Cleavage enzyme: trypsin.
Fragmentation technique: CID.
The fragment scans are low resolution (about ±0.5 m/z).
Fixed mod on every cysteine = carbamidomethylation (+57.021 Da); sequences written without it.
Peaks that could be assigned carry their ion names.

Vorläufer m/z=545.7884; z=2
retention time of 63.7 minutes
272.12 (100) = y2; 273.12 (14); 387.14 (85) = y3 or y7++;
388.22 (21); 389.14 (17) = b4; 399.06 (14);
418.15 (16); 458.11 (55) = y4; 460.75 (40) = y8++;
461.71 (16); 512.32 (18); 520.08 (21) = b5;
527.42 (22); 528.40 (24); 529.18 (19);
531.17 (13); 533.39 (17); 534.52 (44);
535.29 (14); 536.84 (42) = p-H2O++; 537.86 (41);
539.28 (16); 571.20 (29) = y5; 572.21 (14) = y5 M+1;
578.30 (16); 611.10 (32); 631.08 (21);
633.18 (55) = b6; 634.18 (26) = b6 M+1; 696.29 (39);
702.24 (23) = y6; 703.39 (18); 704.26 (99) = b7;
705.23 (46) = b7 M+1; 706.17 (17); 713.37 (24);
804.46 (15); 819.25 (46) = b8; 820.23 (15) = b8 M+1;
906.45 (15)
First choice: GIFAMLADPR
How sure: 99%
Mass error: -1.7 ppm
Backbone bonds with an ion: 6 of 9
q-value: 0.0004
Measured neutral mass: 1089.562 Da
Residues whose order the peaks leave open: G1-I2, F3-A4, P9-R10